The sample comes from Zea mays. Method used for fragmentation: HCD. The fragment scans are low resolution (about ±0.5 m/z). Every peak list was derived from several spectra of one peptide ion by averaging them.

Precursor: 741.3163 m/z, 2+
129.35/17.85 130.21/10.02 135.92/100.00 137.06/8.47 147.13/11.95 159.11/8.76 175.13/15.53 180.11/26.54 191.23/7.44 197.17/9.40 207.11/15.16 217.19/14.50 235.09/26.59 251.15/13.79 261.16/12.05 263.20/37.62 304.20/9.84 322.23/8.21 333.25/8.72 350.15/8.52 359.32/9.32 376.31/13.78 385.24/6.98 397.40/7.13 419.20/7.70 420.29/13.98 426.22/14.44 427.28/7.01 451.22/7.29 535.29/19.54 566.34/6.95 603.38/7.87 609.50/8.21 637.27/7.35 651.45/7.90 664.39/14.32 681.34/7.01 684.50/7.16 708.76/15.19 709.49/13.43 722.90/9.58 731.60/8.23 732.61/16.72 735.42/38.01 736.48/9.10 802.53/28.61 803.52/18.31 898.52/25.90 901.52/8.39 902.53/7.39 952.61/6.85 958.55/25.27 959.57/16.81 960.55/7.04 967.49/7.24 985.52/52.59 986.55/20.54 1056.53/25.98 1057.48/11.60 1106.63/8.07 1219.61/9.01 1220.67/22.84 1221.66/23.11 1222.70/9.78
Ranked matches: {"FDYASYAEDC(+57.02)IK": 0.99}
Modified residues: carbamidomethylation on C10
Matched intensity: 47%
Bonds covered: 9 of 11
Stretches of unproven order: F1-D2, C10-I11
Peak annotations:
135.92  immonium Y
147.13  y1
235.09  a2
263.20  b2
420.29  y3
426.22  b3
535.29  y4
566.34  b5-H2O
664.39  y5
732.61  precursor-H2O++
735.42  y6
736.48  y6 iso1
898.52  y7
967.49  y8-H2O
985.52  y8
986.55  y8 iso1
1056.53  y9
1057.48  y9 iso1
1219.61  y10